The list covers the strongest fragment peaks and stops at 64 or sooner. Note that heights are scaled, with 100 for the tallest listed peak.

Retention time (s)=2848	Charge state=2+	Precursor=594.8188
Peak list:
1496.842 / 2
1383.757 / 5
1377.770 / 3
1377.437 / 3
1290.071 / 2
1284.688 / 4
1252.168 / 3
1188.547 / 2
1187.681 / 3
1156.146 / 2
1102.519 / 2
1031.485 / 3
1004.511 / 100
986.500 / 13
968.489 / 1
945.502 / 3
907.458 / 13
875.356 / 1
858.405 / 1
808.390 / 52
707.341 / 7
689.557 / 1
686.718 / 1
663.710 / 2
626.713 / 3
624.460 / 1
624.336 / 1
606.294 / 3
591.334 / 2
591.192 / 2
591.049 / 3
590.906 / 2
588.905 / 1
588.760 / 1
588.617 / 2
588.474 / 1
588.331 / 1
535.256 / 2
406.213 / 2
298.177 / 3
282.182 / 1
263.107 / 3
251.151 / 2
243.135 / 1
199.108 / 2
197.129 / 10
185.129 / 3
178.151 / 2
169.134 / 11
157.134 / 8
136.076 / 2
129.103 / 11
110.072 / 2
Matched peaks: 129.103 = y1-H2O; 157.134 = a2; 169.134 = int(PV-CO); 185.129 = b2; 197.129 = int(PV); 282.182 = b3; 298.177 = int(PVT); 406.213 = y4; 535.256 = y5; 606.294 = y6; 707.341 = y7; 808.390 = y8; 907.458 = y9; 986.500 = y10-H2O; 1004.511 = y10
Candidates: {"ALPVTTAEGMAK": "very high, 99%"}
PTMs: none
Elemental formula: C51H89N13O17S
Theoretical neutral mass: 1187.6220 Da
Precursor error: +0.9 ppm
Intensity explained: 76%
Bond coverage: 7 of 11
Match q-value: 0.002
Species: Homo sapiens
Measured neutral mass: 1187.623 Da

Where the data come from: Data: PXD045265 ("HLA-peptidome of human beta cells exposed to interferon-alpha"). Taxonomy: Homo sapiens. Recorded for this sample: strain: ECN90 beta-cell line; material: pancreatic beta cells; treatment: interferon-alpha; fraction: odd HPLC fractions pool. Data were acquired on peptides that had not been treated with a protease. Data were collected on Q Exactive HF.